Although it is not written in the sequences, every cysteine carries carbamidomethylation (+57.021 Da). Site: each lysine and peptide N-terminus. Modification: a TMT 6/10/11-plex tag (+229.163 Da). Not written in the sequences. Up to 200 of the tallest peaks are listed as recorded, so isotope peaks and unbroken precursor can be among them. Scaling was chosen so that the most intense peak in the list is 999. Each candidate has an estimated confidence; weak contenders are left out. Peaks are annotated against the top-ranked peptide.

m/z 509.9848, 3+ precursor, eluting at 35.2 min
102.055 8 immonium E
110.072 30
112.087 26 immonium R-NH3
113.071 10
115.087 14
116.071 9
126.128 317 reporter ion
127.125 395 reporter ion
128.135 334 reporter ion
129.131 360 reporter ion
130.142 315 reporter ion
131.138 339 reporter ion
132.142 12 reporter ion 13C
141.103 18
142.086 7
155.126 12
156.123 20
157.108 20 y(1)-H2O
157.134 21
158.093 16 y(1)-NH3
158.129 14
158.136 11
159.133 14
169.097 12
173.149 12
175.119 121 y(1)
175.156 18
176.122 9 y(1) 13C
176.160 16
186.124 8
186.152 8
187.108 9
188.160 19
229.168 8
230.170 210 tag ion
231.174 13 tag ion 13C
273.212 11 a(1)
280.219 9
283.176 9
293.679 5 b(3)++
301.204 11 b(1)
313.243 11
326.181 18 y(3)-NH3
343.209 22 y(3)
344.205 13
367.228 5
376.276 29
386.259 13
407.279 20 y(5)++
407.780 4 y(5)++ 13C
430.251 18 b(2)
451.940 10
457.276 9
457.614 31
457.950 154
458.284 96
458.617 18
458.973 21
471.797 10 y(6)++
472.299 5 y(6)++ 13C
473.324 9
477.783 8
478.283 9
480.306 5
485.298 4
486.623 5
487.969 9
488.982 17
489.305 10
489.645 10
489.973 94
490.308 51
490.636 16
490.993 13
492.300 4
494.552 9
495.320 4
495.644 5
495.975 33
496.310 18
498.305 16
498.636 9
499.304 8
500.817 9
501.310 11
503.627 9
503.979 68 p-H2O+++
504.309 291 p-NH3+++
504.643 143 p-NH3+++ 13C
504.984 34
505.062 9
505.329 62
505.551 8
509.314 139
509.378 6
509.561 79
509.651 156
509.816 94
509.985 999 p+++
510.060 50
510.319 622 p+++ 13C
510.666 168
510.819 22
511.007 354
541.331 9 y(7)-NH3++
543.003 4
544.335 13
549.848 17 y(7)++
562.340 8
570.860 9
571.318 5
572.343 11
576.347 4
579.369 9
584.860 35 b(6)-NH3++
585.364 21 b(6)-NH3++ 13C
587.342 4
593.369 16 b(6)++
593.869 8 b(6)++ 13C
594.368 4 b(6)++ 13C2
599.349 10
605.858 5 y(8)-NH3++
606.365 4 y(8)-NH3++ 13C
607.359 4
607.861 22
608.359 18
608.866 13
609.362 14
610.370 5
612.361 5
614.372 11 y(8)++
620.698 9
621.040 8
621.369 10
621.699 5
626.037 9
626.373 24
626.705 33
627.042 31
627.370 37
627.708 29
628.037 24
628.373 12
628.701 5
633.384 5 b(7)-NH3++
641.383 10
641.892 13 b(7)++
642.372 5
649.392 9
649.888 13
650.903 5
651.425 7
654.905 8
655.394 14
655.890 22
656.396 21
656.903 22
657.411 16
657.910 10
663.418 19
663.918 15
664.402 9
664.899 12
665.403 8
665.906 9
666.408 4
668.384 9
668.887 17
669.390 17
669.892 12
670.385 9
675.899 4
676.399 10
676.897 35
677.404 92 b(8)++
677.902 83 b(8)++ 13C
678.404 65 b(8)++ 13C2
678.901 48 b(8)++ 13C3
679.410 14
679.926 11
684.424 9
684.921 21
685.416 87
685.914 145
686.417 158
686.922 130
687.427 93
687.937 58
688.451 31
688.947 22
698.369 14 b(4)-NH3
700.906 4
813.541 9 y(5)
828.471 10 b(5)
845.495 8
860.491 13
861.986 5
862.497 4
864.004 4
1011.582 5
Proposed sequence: AERELKPAR (0.99)
Modifications: only the fixed ones | Calculated mass: 1526.9299 Da | Error: +1.8 ppm | Intensity explained: 57% | Bonds covered: 8 of 8 | Source protein: ATP synthase F(1) complex subunit gamma, mitochondrial (Atp5f1c, Q91VR2) | Protein's organism: Mus musculus | Residues the ladder does not order: none

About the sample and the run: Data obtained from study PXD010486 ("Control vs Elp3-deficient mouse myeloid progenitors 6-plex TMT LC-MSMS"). Origin (species): Mus musculus. The study asks how loss of the tRNA-modifying Elongator subunit Elp3 changes the proteome of mouse bone marrow myeloid progenitors. Three pooled control (Elp3fl/fl) and three Elp3-deficient (Elp3fl/fl vav-iCre) samples were labelled with TMT 6-plex, combined and analysed together. Recorded for this sample: material: bone marrow myeloid progenitor cells (Lineage- Sca1- Kit+); genotypes mixed: control (Elp3 floxed) and Elp3-deficient (Elp3 floxed vav-iCre), 3 each. Proteins were proteolysed with trypsin. The instrument in this experiment was Q Exactive.